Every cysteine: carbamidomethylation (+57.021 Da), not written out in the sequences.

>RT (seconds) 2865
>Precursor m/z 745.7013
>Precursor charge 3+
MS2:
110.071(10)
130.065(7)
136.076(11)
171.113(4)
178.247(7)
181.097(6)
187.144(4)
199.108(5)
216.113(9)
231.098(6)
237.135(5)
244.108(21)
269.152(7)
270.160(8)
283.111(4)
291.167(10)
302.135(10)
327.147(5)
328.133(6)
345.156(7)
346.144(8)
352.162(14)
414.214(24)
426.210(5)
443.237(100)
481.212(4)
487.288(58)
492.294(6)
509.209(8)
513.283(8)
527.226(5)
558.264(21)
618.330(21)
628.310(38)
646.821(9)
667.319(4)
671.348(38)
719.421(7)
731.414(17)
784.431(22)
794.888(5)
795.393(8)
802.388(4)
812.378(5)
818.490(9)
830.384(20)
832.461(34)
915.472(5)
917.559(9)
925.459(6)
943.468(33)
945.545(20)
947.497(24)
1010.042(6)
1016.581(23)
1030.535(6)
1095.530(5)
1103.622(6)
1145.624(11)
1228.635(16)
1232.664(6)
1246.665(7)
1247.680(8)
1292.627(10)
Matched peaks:
443.24 → y4
558.26 → y5
671.35 → y6
784.43 → y7
947.50 → y8
1292.63 → y11
646.82 → y11²⁺
414.21 → b3
513.28 → b4
628.31 → b5
830.38 → b6
943.47 → b7
426.21 → y4-NH3
1030.54 → y9-CH4SO
1228.64 → y11-CH4SO
795.39 → y13-H2O²⁺
812.38 → b6-H2O
925.46 → b7-H2O
802.39 → a6
915.47 → a7
171.11 → internal PT-CO
181.10 → internal PT-H2O
199.11 → internal PT
237.14 → internal HV
328.13 → internal PTM(+15.99)-H2O
346.14 → internal PTM(+15.99)
352.16 → internal HVD
509.21 → internal PTM(+15.99)Y
110.07 → Imm-H
136.08 → Imm-Y
Best hit: LYHVDW(+15.99)IPTM(+15.99)YLIDPNGR
Estimated confidence: 90%
Modified residues: oxidation on W6 and oxidation on M10 | Monoisotopic mass: 2234.0830 Da | Mass error: -0.4 ppm | Bonds covered: 10 of 17 | Residues whose order the peaks leave open: L1-H3, P8-M10, P15-R18

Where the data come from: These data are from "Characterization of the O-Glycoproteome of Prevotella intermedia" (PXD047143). Sample organism: Prevotella intermedia ATCC 25611 = DSM 20706. Cells lysed and fractionated; SDS-PAGE into 12 gel segments, in-gel trypsin digestion; Dionex UHPLC with Orbitrap Fusion Lumos, FAIMS, HCD/CID/ETD/EThcD. The sample: strain: ATCC 25611. For digestion, trypsin was used. Spectra were acquired on Orbitrap Fusion Lumos.